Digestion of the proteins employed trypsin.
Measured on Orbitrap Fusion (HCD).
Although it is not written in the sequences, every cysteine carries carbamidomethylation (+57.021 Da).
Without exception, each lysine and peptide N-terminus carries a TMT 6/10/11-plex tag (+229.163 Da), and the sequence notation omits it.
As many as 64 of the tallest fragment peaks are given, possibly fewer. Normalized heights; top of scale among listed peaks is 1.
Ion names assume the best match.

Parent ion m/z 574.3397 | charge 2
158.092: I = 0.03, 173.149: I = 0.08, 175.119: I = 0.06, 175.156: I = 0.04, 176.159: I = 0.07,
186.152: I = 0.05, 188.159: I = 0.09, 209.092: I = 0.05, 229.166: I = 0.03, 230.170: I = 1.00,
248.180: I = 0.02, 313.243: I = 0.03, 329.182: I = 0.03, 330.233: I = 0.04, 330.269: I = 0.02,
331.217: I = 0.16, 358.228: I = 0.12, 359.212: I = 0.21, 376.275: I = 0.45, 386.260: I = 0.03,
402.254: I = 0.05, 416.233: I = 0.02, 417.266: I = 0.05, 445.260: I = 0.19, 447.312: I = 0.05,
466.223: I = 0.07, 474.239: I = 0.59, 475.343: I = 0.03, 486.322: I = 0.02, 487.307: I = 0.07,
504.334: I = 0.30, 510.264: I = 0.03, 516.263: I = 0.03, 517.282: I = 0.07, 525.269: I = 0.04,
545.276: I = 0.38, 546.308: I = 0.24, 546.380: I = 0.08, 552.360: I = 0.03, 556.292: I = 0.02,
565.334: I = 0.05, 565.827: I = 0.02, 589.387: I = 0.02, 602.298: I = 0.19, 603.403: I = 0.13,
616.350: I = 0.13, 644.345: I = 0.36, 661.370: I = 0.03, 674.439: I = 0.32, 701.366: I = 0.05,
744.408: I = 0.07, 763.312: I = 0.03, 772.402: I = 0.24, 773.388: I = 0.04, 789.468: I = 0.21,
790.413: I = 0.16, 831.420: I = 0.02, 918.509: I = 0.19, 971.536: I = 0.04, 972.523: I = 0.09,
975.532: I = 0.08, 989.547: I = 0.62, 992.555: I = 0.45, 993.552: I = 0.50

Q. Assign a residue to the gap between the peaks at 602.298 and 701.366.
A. The gap comes to 99.068. The residue that fits is valine (V), residue mass 99.068.

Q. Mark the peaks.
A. 230.170 tag ion; 331.217 a1; 359.212 b1; 376.275 y1; 416.233 b2; 447.312 y2; 546.380 y3; 565.334 parent-H2O^2; 565.827 parent-NH3^2; 602.298 b4; 701.366 b5; 744.408 a6; 772.402 b6; 789.468 y6

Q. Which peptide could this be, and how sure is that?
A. EGADVAK
Est. probability: 98%

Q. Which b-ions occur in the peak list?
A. b1, b2, b4, b5 and b6.

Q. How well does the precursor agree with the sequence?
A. The error is -0.2 ppm relative to the theoretical m/z of 574.3398.

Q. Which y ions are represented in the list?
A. y1, y2, y3 and y6.

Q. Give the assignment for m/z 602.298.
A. Ion: b4. m/z: 602.298. Corresponds to the first 4 residues (EGAD), charge 1+.